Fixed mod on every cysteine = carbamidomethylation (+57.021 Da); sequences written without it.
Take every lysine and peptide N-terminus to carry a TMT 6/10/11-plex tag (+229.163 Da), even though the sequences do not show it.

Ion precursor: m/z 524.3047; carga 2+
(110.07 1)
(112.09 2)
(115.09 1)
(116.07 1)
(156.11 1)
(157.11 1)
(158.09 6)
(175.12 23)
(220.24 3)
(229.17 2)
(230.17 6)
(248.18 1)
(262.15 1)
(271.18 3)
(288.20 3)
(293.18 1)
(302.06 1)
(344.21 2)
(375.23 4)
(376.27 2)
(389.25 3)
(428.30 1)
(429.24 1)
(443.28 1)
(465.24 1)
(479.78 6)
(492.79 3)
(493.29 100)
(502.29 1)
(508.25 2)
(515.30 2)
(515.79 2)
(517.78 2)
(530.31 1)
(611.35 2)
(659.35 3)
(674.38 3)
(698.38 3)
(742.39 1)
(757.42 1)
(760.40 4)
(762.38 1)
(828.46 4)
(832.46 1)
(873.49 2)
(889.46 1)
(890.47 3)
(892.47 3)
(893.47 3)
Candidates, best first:
* NVSETLR (0.99)
Modified residues: only the fixed ones
Calculated monoisotopic mass: 1046.5923 Da
Mass error: +2.4 ppm
Cleavages seen: 6 of 6
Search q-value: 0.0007
Protein's organism: Oceanidesulfovibrio marinus
Fragment matches: 112.09: imm R-NH3, 157.11: y1-H2O, 158.09: y1-NH3, 175.12: y1, 230.17: intact tag, 271.18: y2-NH3, 288.20: y2, 344.21: b1, 389.25: y3, 443.28: b2, 515.30: precursor-H2O++, 515.79: precursor-NH3++, 530.31: b3, 659.35: b4, 742.39: b5-H2O, 760.40: b5, 873.49: b6

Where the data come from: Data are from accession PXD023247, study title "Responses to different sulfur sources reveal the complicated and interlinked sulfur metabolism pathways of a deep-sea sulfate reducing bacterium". The specimen is from Oceanidesulfovibrio marinus. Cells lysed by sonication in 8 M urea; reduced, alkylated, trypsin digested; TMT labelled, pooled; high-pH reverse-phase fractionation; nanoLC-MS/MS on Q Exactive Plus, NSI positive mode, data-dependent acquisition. Conditions of this sample: run type: fraction series; strain: CS1; material: cells. Digestion of the proteins employed trypsin. The instrument in this experiment was Q Exactive Plus; ions were fragmented by HCD.